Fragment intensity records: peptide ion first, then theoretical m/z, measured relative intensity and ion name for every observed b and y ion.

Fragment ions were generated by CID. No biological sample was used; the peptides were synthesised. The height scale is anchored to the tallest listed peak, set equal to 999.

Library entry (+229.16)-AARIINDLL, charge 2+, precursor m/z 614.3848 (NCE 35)
301.21 10 b1
377.76 20 b5^2
434.78 30 b6^2
492.30 999 b7^2
528.35 20 b3
548.84 430 b8^2
587.34 60 y5
754.51 20 b5
868.56 10 b6
927.56 20 y8
983.58 20 b7

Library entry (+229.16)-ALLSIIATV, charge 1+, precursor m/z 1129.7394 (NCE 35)
414.29 30 b2
527.38 40 b3
614.41 80 b4
727.49 90 b5
840.58 160 b6
911.61 310 b7
1012.66 999 b8

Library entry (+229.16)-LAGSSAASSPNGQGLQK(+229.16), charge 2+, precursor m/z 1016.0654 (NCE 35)
343.25 120 b1
376.28 180 y1
414.29 180 b2
471.31 80 b3
504.33 160 y2
535.81 20 y8^2
558.34 180 b4
617.42 120 y3
645.38 260 b5
674.44 340 y4
693.88 20 y12^2
716.41 420 b6
787.45 579 b7
802.50 70 y5
844.94 30 y16^2
859.52 270 y6
874.48 430 b8
961.52 470 b9
973.56 60 y7
1070.62 999 y8
1157.65 450 y9
1172.61 110 b11
1229.63 30 b12
1244.68 450 y10
1315.72 320 y11
1357.69 140 b13
1386.75 160 y12
1414.71 50 b14
1473.79 110 y13
1527.80 100 b15
1560.82 40 y14
1617.84 160 y15
1655.85 120 b16
1688.88 160 y16

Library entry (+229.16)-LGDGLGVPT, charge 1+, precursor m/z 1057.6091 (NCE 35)
343.25 20 b1
515.30 210 b3
572.32 20 b4
685.41 60 b5
715.36 10 y8
742.43 270 b6
841.50 999 b7
938.55 80 b8

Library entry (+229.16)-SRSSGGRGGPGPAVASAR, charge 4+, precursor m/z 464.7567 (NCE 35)
175.12 197 y1
237.16 197 b2^2
246.16 70 y2
252.15 28 y5^2
280.67 42 b3^2
306.51 84 b7^3
317.20 28 b1
324.19 28 b4^2
325.52 28 b8^3
333.19 239 y3
336.20 127 y7^2
344.52 113 b9^3
352.70 14 b5^2
365.87 14 y12^3
376.87 56 b10^3
381.21 70 b6^2
384.88 84 y13^3
395.88 380 b11^3
404.23 816 y4
413.23 42 y9^2
428.23 267 b12^3
432.90 28 y15^3
441.74 28 y10^2
451.91 492 b13^3
459.26 28 b7^2
470.25 14 y11^2
473.30 14 b2
484.93 676 b14^3
487.77 28 b8^2
503.29 605 y5
508.61 999 b15^3
513.94 14 y17^3
516.28 28 b9^2
537.62 703 b16^3
548.30 14 y12^2
561.30 239 b17^3
564.81 14 b10^2
574.33 366 y6
576.82 155 y13^2
593.32 56 b11^2
605.33 113 y14^2
641.84 28 b12^2
647.37 28 b4
648.84 113 y15^2
671.38 169 y7
677.36 197 b13^2
692.36 253 y16^2
704.39 14 b5
726.90 141 b14^2
728.40 84 y8
762.42 98 b15^2
805.93 98 b16^2
825.46 28 y9
939.50 14 y11

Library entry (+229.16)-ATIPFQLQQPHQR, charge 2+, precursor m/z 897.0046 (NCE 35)
301.21 80 b1
402.26 210 b2
515.34 270 b3
537.29 150 y4
639.84 30 y10^2
665.35 40 y5
745.92 20 b11^2
759.46 30 b5
793.41 70 y6
809.95 40 b12^2
887.52 70 b6
906.49 50 y7
1000.60 50 b7
1034.55 40 y8
1128.66 50 b8
1181.62 40 y9
1256.72 130 b9
1278.67 999 y10
1391.75 60 y11
1492.80 80 y12
1618.89 30 b12

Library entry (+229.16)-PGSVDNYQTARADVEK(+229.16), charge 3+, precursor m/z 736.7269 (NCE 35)
376.28 375 y1
384.24 50 b2
471.28 75 b3
473.78 150 y6^2
505.32 200 y2
509.30 50 y7^2
559.82 75 y8^2
570.34 125 b4
604.39 649 y3
623.85 150 y9^2
685.37 899 b5
705.38 774 y10^2
709.86 325 b11^2
719.41 400 y4
790.45 200 y5
799.41 125 b6
802.90 999 b13^2
819.92 175 y12^2
852.43 100 b14^2
869.45 50 y13^2
912.97 25 y14^2
916.95 325 b15^2
946.55 50 y6
962.48 125 b7
1017.59 175 y7
1090.54 75 b8
1246.70 25 y9

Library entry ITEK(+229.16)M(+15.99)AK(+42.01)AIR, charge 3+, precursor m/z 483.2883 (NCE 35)
175.12 120 y1
215.14 120 b2
265.18 30 y4^2
288.20 80 y2
300.70 40 y5^2
344.18 130 b3
351.22 180 b4^2
359.24 270 y3
374.21 110 y6^2
424.74 310 b5^2
460.26 240 b6^2
529.35 370 y4
545.31 220 b7^2
552.84 460 y7^2
580.83 110 b8^2
600.38 330 y5
617.36 999 y8^2
637.37 260 b9^2
667.89 430 y9^2
701.44 50 b4
747.42 230 y6

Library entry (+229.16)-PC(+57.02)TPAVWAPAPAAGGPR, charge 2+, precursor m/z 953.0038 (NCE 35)
327.22 13 b1
329.19 27 y3
386.21 27 y4
397.22 27 y9^2
432.74 13 y10^2
457.25 40 y5
487.25 203 b2
525.78 13 y11^2
575.31 40 y12^2
588.30 378 b3
610.83 27 y13^2
625.34 135 y7
659.36 67 y14^2
685.35 54 b4
696.38 67 y8
709.88 54 y15^2
756.39 283 b5
789.90 40 y16^2
793.43 567 y9
855.46 702 b6
864.47 526 y10
1041.54 351 b7
1050.55 554 y11
1112.58 405 b8
1149.62 175 y12
1209.63 40 b9
1220.65 54 y13
1280.67 162 b10
1317.71 999 y14
1377.72 54 b11
1418.75 149 y15
1448.76 27 b12
1519.79 27 b13
1576.81 54 b14
1578.78 54 y16
1633.84 27 b15
1730.89 81 b16

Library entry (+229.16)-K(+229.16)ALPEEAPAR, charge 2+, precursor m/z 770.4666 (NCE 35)
246.16 10 y2
343.21 110 y3
414.25 939 y4
499.33 90 b5^2
543.29 649 y5
563.85 260 b6^2
587.43 579 b1
599.37 190 b7^2
647.89 100 b8^2
658.47 649 b2
672.33 40 y6
683.41 210 b9^2
771.55 90 b3
868.60 20 b4
882.47 170 y8
953.51 430 y9
997.64 579 b5
1126.69 999 b6
1197.72 290 b7
1365.81 180 b9

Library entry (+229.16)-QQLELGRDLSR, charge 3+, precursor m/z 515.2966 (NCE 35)
175.12 90 y1
245.63 10 y4^2
262.15 30 y2
323.69 10 y5^2
352.20 20 y6^2
358.23 90 b1
375.24 410 y3
408.74 999 y7^2
473.26 40 y8^2
486.29 290 b2
490.26 130 y4
527.81 80 b7^2
529.80 40 y9^2
585.33 619 b8^2
593.83 60 y10^2
599.37 160 b3
641.87 120 b9^2
685.39 340 b10^2
728.41 500 b4
841.50 20 b5
898.52 20 b6

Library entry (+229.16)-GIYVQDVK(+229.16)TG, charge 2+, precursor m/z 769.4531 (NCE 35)
287.19 130 b1
400.28 230 b2
534.34 210 y3
563.34 330 b3
633.41 939 y4
662.41 260 b4
681.41 679 b8^2
731.94 270 b9^2
748.44 250 y5
790.47 140 b5
876.50 250 y6
905.49 999 b6
975.57 200 y7
1004.56 140 b7
1138.63 300 y8
1251.71 40 y9

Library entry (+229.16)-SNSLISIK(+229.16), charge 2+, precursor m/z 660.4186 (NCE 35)
317.20 120 b1
376.28 659 y1
431.25 150 b2
489.36 310 y2
518.28 300 b3
576.39 999 y3
631.36 639 b4
689.48 569 y4
744.45 669 b5
802.56 240 y5
831.48 420 b6
889.59 210 y6
944.56 230 b7
1003.63 210 y7